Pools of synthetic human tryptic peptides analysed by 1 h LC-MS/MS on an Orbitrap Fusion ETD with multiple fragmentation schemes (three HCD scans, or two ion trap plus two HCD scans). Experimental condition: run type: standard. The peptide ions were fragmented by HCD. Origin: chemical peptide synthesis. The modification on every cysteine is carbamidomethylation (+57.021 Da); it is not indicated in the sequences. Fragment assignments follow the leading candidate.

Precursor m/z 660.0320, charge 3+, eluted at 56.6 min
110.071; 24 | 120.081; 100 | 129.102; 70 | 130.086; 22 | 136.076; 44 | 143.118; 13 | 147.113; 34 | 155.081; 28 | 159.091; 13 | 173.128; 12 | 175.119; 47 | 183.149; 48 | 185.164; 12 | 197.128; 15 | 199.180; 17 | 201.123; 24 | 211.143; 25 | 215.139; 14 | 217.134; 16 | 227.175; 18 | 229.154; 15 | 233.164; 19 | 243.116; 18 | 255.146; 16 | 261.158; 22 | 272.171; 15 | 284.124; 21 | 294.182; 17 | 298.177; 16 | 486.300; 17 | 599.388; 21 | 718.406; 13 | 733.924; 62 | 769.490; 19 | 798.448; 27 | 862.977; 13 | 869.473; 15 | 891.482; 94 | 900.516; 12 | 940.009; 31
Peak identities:
y16++	891.482
y13++	733.924
y1	175.119
y17++	940.009
y14++	798.448
y5	599.388
int(PGE)	284.124
y7	769.490
y4	486.300
y2-NH3	255.146
b2	197.128
y2	272.171
y15++	862.977
Likeliest peptide: VPGEEPARELMAVLLTPR 99%
Elemental formula: C87H148N24O26S | Mass error: +1.2 ppm | Matched intensity: 37% | Backbone bonds with an ion: 10 of 17 | Residues whose order the peaks leave open: P6-M11, A12-V13, L15-T16